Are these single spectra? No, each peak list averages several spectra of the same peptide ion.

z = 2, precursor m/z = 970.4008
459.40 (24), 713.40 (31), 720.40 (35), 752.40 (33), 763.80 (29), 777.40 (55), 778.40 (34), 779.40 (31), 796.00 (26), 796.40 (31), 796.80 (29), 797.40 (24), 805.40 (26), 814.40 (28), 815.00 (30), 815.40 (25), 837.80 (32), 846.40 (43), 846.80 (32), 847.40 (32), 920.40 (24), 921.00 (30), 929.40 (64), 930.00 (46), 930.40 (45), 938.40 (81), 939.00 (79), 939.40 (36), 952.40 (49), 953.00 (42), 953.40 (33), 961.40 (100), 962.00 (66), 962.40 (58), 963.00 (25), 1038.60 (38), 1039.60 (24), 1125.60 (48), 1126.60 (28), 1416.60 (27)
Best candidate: TFTSSGSM[Oxidation]SGGM[Oxidation]GGGM[Oxidation]GGGIR
Reliability: 0.90
Modifications: oxidation on M8, oxidation on M12 and oxidation on M16 | Molecular formula: C74H122N24O31S3 | Calculated mass: 1938.7870 Da | Matched intensity: 33% | Order taken from the database: T1-F2, G6-M8, G10-M12, G14-M16, G17-R21
Identified fragments: y5 (459.40), y8 (720.40), y17²⁺ (752.40), y9 (777.40), y9+i (778.40), y18²⁺ (796.00), y19²⁺ (846.40), precursor-H2O²⁺ (961.40), y12 (1038.60), y12+i (1039.60), y13 (1125.60), y13+i (1126.60), y16 (1416.60)

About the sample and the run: The sample analysed here came from Danio rerio. Fragmentation mode: CID. Expect fragment mass errors of up to 0.5 m/z.